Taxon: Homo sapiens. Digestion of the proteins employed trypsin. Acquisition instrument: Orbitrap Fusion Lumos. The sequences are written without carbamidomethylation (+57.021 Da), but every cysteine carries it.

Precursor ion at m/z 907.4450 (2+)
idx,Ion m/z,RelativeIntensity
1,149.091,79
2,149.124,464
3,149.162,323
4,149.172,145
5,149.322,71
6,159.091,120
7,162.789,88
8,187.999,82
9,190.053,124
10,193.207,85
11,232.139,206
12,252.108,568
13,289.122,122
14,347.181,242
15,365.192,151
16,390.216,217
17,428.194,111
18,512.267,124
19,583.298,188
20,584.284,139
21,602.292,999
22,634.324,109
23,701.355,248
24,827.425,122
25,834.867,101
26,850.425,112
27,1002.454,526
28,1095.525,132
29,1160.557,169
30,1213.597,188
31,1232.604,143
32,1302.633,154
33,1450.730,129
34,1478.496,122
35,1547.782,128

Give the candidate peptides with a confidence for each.
HNLFAAGDSSIVPDGWK
Estimated probability: 99%

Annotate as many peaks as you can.
mz,ion
159.091,imm(W)
252.108,b2
347.181,b3-H2O
365.192,b3
390.216,y3
583.298,b5
584.284,y5-H2O
602.292,y5
701.355,y6
1095.525,b11-H2O
1160.557,y11
1302.633,y13